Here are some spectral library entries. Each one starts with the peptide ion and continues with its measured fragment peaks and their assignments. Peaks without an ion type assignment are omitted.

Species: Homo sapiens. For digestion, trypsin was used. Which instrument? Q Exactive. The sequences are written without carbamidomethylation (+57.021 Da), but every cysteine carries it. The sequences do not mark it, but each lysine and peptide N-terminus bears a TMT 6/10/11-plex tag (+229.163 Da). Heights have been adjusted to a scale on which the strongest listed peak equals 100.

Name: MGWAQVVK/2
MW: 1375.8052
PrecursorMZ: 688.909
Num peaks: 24
200.101 5 int. AQ
230.170 100 intact tag
244.108 4 int. GW
299.170 2 int. AQV
315.146 2 int. GWA
333.215 13 a1
361.211 17 b1
376.276 40 y1
390.241 2 a2
418.232 20 b2
475.345 25 y2
574.415 10 y3
576.317 15 a3
604.312 16 b3
647.353 2 a4
675.349 16 b4
685.449 3 y4-17
702.467 8 y4
773.510 7 y5
775.414 5 a5
803.407 20 b5
902.480 7 b6
1001.540 5 b7
1016.607 2 y7
Chance of being right: 0.99

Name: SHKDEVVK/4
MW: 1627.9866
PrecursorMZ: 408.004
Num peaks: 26
102.056 4 imm. E
110.072 11 imm. H
217.081 2 int. DE-28
230.170 49 intact tag
245.076 3 int. DE
289.207 2 a1
317.202 6 b1
359.248 1 y1-17
376.275 46 y1
426.266 58 a2
454.261 22 b2
473.290 4 int. KD
475.344 37 y2
574.414 4 y3
602.337 2 int. KDE
685.448 1 y4-18
703.453 1 y4
783.524 9 a3
811.518 16 b3
908.534 1 b4-18
926.545 100 b4
1027.594 22 a5
1037.579 3 b5-18
1055.589 38 b5
1126.665 4 a6
1154.660 2 b6
Chance of being right: 0.99

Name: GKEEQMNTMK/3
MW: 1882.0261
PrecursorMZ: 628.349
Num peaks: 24
101.071 3 imm. Q
104.053 4 imm. M
230.170 100 intact tag
287.192 6 b1
376.276 30 y1
507.317 19 y2
608.364 14 y3
616.455 9 a2
644.448 5 b2
705.381 4 y4-17
722.408 11 y4
744.409 6 int. KEEQ
745.498 16 a3
773.493 14 b3
874.541 25 a4
902.536 30 b4
981.507 3 y6
1002.600 30 a5
1030.594 27 b5
1133.641 9 a6
1161.635 7 b6
1247.683 5 a7
1275.674 13 b7
1358.718 3 b8-18
Chance of being right: 0.99

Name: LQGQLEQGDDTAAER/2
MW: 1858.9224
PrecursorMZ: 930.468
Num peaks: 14
175.119 43 y1
186.087 6 int. QG
201.087 8 int. AE
230.170 100 intact tag
314.147 9 int. QGQ
315.259 17 a1
343.254 25 b1
471.313 24 b2
528.335 17 b3
547.284 54 y5
656.392 27 b4
662.310 29 y6
769.478 18 b5
898.525 17 b6
Chance of being right: 0.99

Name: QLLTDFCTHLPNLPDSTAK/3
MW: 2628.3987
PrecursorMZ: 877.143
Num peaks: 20
110.071 100 imm. H
120.081 21 imm. F
230.170 97 intact tag
358.228 14 b1
376.276 60 y1
447.313 13 y2
471.313 20 b2
548.359 8 y3
584.396 15 b3
635.390 23 y4
673.346 6 b9^2
685.446 12 b4
847.473 43 y6
947.539 22 b6
960.554 10 y7
1079.576 8 a7
1107.571 23 b7
1171.651 26 y9
1190.609 16 b8-18
1208.620 25 b8
Chance of being right: 0.99